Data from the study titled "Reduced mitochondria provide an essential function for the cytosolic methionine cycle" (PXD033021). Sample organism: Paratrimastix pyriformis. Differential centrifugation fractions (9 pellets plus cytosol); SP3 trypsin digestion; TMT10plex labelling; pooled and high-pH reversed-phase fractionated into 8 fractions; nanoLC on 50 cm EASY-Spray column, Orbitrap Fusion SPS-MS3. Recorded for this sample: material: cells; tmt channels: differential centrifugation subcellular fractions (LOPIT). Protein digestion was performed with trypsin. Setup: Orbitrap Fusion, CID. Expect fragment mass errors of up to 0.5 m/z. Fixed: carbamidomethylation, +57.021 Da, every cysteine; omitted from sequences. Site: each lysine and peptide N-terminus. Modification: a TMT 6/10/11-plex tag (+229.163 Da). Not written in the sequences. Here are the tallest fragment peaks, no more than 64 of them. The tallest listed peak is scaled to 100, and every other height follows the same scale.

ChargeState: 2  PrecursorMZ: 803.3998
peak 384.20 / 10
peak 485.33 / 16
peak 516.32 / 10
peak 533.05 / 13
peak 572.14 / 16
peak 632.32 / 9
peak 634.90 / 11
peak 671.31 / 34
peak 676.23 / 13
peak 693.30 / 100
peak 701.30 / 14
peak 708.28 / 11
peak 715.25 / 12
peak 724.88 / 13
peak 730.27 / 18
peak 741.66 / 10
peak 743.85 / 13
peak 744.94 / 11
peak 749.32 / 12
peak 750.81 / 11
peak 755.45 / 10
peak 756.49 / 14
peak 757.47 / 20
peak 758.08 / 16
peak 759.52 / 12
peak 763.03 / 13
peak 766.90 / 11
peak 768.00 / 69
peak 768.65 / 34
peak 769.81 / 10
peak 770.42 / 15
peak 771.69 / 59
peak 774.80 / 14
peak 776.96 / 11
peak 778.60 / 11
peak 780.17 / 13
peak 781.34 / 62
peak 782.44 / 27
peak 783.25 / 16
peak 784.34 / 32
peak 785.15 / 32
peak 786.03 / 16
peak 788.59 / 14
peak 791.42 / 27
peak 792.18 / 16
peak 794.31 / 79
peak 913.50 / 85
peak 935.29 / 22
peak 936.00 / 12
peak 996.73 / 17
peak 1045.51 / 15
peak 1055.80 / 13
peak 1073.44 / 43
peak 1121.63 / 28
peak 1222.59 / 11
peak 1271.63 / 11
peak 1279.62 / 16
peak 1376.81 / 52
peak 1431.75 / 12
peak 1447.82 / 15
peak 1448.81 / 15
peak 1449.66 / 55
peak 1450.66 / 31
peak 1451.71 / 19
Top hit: PGTSVLECPTCR
Chance of being right: 0.99
Theoretical neutral mass: 1604.7854 Da
Matched intensity: 37%
Bonds covered: 10 of 11
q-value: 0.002
From protein: RING-type domain-containing protein (PAPYR_8103, A0ABQ8UDV8)
Position in protein: 46-57
Peak assignments: 384.20 is b2, 485.33 is b3, 533.05 is y4, 572.14 is b4, 671.31 is b5, 676.23 is y5-NH3, 693.30 is y5, 784.34 is b6, 794.31 is precursor-H2O++, 913.50 is b7, 935.29 is y7, 1073.44 is b8, 1121.63 is y9, 1222.59 is y10, 1271.63 is b10, 1279.62 is y11, 1431.75 is b11